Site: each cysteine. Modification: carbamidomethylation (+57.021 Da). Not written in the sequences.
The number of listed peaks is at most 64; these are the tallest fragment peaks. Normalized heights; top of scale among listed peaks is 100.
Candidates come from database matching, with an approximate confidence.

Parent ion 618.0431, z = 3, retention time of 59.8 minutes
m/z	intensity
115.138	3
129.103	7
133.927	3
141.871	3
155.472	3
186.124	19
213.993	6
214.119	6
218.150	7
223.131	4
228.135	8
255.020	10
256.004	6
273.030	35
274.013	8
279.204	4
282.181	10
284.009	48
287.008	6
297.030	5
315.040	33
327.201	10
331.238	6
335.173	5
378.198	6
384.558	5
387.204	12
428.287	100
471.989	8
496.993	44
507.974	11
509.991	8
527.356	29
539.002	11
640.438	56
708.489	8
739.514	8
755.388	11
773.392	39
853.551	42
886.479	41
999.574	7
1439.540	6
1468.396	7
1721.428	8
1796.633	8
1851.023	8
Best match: KLNMANTLINVIVPLAK
Reliability: 99%
Elemental formula: C84H150N22O22S
Theoretical neutral mass: 1851.1016 Da
Mass error: +3.2 ppm
Taxon: Homo sapiens
Measured neutral mass: 1851.107 Da
Peak identities: 218.150 [y2 +AK], 331.238 [y3 +L], 428.287 [y4 +P], 527.356 [y5 +V], 640.438 [y6 +I], 739.514 [y7 +V], 853.551 [y8 +N], 773.392 [b7], 387.204 [b7(2+)], 886.479 [b8 +L], 999.574 [b9 +I], 129.103 [y1-18], 755.388 [b7-18], 378.198 [b7-18(2+)], 186.124 [internal-NV-28], 214.119 [internal-NV], 228.135 [internal-LN], 282.181 [internal-PLA], 327.201 [internal-INV]

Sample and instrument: Sample from Homo sapiens. Dissociation method: HCD.